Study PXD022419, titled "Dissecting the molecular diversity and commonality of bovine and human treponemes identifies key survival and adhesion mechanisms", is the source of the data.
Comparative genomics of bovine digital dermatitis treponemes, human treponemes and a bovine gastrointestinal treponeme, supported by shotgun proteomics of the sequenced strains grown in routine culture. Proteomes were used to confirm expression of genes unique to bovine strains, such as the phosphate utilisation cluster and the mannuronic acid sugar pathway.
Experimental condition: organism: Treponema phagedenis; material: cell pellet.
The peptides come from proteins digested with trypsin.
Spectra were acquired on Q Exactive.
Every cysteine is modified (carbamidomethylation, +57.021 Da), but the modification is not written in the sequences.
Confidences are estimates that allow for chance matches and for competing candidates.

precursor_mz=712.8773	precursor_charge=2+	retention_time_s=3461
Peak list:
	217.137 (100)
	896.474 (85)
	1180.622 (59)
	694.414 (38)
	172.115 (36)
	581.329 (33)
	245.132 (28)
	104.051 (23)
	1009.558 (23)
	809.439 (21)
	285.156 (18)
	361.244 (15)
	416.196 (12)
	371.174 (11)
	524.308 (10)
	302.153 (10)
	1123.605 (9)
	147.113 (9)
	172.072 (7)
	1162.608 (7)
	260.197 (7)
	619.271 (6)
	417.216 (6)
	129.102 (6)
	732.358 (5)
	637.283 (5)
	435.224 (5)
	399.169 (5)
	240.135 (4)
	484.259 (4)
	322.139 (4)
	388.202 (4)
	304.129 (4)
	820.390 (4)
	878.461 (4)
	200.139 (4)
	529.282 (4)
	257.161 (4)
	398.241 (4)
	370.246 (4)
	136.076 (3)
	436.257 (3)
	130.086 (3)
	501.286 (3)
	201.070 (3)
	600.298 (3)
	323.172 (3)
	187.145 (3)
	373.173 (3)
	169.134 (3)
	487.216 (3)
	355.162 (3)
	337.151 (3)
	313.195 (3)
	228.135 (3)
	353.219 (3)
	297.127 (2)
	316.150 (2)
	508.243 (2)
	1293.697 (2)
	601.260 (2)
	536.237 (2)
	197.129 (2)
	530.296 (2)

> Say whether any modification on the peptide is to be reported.
No, there is none to report.

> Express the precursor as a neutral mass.
Applying (m/z − 1.00728) × 2 yields 1423.740 Da.

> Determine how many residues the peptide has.
The peptide is 13 residues long.

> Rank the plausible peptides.
1. MLGNISDIGYTIK 99%

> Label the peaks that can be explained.
104.05 imm. M
129.10 y1-18
130.09 y1-17
136.08 imm. Y
147.11 y1
172.07 int(GN)
200.14 int(NI-28)
217.14 a2
228.14 int(NI)
245.13 b2
260.20 y2
285.16 int(LGN)
302.15 b3
304.13 int(GYT-18)
316.15 int(ISD)
322.14 int(GYT)
361.24 y3
373.17 int(SDIG)
388.20 a4
398.24 int(LGNI)
399.17 b4-17
416.20 b4
435.22 int(IGYT)
501.29 a5
524.31 y4
529.28 b5
581.33 y5
694.41 y6
809.44 y7
878.46 y8-18
896.47 y8
1009.56 y9
1123.61 y10
1162.61 y11-18
1180.62 y11
1293.70 y12

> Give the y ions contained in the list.
y1, y2, y3, y4, y5, y6, y7, y8, y9, y10, y11 and y12.